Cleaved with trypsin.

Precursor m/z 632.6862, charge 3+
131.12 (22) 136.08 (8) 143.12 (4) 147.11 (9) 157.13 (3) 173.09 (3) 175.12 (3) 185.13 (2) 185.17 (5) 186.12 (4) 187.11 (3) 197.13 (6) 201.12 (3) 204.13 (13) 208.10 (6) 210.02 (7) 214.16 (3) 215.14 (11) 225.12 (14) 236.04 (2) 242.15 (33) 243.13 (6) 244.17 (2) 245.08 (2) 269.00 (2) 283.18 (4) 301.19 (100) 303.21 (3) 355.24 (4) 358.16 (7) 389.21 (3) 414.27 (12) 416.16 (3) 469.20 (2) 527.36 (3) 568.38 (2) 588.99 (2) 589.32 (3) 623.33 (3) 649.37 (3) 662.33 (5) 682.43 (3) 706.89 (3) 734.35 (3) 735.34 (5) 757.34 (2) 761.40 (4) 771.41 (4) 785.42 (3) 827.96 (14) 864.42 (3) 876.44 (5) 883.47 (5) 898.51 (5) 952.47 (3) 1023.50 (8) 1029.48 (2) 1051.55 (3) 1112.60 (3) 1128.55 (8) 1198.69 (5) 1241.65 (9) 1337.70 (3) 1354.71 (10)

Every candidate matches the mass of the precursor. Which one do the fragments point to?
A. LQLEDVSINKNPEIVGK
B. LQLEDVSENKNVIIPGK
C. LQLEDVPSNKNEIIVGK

Select B (LQLEDVSENKNVIIPGK). The counts of b and y ions that match are 10 for A, 13 for B and 9 for C.

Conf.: 0.99
Fragment assignments: 147.11 is y1, 186.12 is y2-H2O, 187.11 is y2-NH3, 204.13 is y2, 214.16 is a2, 225.12 is b2-NH3, 242.15 is b2, 245.08 is int ED, 283.18 is y3-H2O, 301.19 is y3, 355.24 is b3, 358.16 is int LED, 414.27 is y4, 527.36 is y5, 649.37 is y12^2+, 706.89 is y13^2+, 771.41 is y14^2+, 785.42 is b7, 827.96 is y15^2+, 883.47 is y16-NH3^2+, 1198.69 is y11